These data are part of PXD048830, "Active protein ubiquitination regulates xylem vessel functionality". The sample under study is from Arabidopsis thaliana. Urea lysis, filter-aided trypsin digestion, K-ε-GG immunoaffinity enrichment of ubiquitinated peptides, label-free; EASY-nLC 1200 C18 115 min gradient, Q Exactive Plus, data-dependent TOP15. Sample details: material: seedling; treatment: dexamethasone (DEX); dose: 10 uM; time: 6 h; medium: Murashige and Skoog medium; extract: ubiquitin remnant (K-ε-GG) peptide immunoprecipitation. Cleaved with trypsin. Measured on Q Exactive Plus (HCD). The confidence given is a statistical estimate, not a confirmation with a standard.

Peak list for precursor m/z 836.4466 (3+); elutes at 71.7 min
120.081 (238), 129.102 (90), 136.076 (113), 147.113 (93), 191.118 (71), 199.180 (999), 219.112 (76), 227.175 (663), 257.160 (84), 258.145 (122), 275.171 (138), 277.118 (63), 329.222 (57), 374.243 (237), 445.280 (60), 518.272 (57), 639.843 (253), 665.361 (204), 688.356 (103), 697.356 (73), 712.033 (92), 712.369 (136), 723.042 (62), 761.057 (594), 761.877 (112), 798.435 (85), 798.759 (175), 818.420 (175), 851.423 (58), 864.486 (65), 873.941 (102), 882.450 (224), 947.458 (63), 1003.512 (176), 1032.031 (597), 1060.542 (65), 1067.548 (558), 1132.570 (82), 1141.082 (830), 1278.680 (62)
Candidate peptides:
1. LIFAGK(+114.04)QLEDGRTLADYNIQK - 0.99
Mods: a diglycine remnant of ubiquitin on K6
Mass error: -0.0 ppm
Bonds covered: 14 of 20
Stretches of unproven order: G5-K6, G11-L14, A15-D16
Ions assigned:
120.081 238 imm. F
129.102 90 y1-H2O
136.076 113 imm. Y
147.113 93 y1
191.118 71 FA-CO internal
199.180 999 a2
219.112 76 FA internal
227.175 663 b2
257.160 84 y2-H2O
258.145 122 y2-NH3
275.171 138 y2
277.118 63 ?
329.222 57 ?
374.243 237 b3
445.280 60 b4
518.272 57 FAGK(+114.04) internal
639.843 253 y11 2+
665.361 204 y5
688.356 103 y12-H2O 2+
697.356 73 y12 2+
712.033 92 y18 3+
712.369 136 y18 3+ M+1
723.042 62 ?
761.057 594 y19 3+
761.877 112 y13 2+
798.435 85 ?
798.759 175 ?
818.420 175 y14 2+
851.423 58 y7
864.486 65 ?
873.941 102 y15-NH3 2+
882.450 224 y15 2+
947.458 63 ?
1003.512 176 b17 2+
1032.031 597 y17 2+
1060.542 65 b18 2+
1067.548 558 y18 2+
1132.570 82 y19-NH3 2+
1141.082 830 y19 2+
1278.680 62 y11